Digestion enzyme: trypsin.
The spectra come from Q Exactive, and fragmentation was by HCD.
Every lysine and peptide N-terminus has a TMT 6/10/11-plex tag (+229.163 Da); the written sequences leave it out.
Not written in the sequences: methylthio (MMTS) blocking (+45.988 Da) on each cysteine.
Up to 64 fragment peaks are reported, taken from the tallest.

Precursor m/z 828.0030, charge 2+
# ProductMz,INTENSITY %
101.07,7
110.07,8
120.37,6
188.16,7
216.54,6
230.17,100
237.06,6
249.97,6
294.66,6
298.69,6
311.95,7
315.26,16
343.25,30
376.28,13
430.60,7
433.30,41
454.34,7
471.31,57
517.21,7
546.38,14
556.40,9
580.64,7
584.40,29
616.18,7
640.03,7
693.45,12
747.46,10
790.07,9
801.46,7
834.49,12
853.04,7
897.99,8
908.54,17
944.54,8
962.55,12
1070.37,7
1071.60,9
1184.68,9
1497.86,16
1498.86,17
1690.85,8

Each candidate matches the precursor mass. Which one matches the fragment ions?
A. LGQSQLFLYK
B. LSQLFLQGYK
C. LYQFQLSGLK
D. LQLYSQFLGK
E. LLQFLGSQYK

Answer D: LQLYSQFLGK. A count of matched b and y ions gives 2 for A, 2 for B, 3 for C, 13 for D and 4 for E.

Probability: 99%
Peaks accounted for:
- 101.07: immonium Q
- 230.17: intact tag
- 315.26: a1
- 343.25: b1
- 376.28: y1
- 433.30: y2
- 471.31: b2
- 546.38: y3
- 556.40: a3
- 584.40: b3
- 693.45: y4
- 747.46: b4
- 834.49: b5
- 908.54: y6
- 944.54: b6-H2O
- 962.55: b6
- 1071.60: y7
- 1184.68: y8